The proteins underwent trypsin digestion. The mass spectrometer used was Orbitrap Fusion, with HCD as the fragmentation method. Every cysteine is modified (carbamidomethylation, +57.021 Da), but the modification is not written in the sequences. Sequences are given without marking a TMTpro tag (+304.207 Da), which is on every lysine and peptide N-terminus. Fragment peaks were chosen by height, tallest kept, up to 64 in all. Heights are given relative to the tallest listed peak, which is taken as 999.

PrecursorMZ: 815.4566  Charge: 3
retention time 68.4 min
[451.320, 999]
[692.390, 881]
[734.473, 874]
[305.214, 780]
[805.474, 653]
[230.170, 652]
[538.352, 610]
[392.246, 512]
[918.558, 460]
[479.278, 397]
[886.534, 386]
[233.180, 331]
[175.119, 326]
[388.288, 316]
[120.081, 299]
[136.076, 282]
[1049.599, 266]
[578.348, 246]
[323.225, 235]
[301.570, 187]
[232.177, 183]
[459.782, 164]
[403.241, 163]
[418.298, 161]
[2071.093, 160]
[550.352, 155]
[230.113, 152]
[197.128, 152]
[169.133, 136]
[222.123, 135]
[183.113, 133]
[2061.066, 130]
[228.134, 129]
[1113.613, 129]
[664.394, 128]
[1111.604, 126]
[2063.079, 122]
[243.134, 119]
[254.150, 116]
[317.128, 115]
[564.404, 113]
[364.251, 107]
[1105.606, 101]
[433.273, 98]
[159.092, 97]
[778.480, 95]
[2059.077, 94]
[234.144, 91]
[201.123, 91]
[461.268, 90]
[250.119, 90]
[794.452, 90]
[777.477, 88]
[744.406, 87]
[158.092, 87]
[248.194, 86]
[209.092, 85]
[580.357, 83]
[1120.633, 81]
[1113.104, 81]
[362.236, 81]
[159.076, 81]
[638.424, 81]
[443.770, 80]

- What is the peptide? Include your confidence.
  #1 SSVNLLMANLESM[+15.9949]PVSK - 90%

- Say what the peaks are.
  451.320 [y1], 538.352 [y2], 734.473 [y4], 392.246 [b1], 479.278 [b2], 578.348 [b3], 692.390 [b4], 805.474 [b5], 918.558 [b6], 1049.599 [b7], 1120.633 [b8], 461.268 [b2-H2O], 364.251 [a1], 550.352 [a3], 664.394 [a4], 777.477 [a5], 169.133 [int. PV-CO], 197.128 [int. PV], 228.134 [int. NL], 243.134 [int. LE], 317.128 [int. MAN], 305.214 [cleaved tag]

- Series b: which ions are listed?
  b1, b2, b3, b4, b5, b6, b7 and b8.